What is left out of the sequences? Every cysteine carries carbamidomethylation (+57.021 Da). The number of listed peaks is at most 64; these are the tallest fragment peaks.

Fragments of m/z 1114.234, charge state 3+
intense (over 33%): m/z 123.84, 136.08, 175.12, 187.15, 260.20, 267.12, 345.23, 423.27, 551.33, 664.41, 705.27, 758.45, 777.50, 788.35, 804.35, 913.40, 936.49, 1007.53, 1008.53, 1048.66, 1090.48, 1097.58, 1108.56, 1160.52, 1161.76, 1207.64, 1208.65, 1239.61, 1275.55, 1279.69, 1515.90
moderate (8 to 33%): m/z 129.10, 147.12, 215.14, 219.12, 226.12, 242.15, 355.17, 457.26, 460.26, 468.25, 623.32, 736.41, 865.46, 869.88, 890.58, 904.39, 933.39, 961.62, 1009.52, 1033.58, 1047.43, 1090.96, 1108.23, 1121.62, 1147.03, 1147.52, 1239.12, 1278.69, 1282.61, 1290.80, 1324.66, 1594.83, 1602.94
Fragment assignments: 147.12 [y1 +K] | 260.20 [y2 +L] | 423.27 [y3 +Y] | 551.33 [y4 +Q] | 664.41 [y5 +L] | 777.50 [y6 +I] | 890.58 [y7 +I] | 961.62 [y8 +A] | 1048.66 [y9 +S] | 1515.90 [y13] | 758.45 [y13^2+] | 1602.94 [y14 +S] | 1033.58 [y18^2+] | 705.27 [b6] | 804.35 [b7 +V] | 933.39 [b8 +E] | 1047.43 [b9 +N] | 1160.52 [b10 +I] | 1275.55 [b11 +D] | 788.35 [b14^2+ +GKD] | 869.88 [b15^2+ +Y] | 913.40 [b16^2+ +S] | 1090.48 [b19^2+ +PQE] | 1147.03 [b20^2+ +I] | 1282.61 [b23^2+ +SAI] | 129.10 [y1-H2O] | 904.39 [b16-H2O^2+] | 267.12 [a2] | 1108.23 [p-H2O^3+] | 1108.56 [p-NH3^3+] | 226.12 [internal-PQ] | 242.15 [internal-LQ] | 355.17 [internal-PQE] | 468.25 [internal-PQEI] | 136.08 [imm. Y]
Possible peptides:
1) YMGTDHVENIDGKDYSPQEISAIILQYLK | very strong
Modifications: none; Molecular formula: C149H230N36O49S; Matched intensity: 57%; Bonds covered: 19 of 28; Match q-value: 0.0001; Protein's organism: Brochothrix thermosphacta; Neutral mass: 3339.680 Da; Order not shown by the fragments: Y1-H6, G12-D14, P17-E19

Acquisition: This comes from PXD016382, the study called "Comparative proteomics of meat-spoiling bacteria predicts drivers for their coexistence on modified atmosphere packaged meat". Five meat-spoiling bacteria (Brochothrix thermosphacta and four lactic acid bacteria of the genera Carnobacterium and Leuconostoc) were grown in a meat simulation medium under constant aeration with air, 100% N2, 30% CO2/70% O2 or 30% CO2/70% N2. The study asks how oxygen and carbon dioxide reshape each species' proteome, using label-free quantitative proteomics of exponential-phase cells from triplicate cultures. Proteins were proteolysed with trypsin. MS/MS on Q Exactive HF-X, fragmentation by HCD.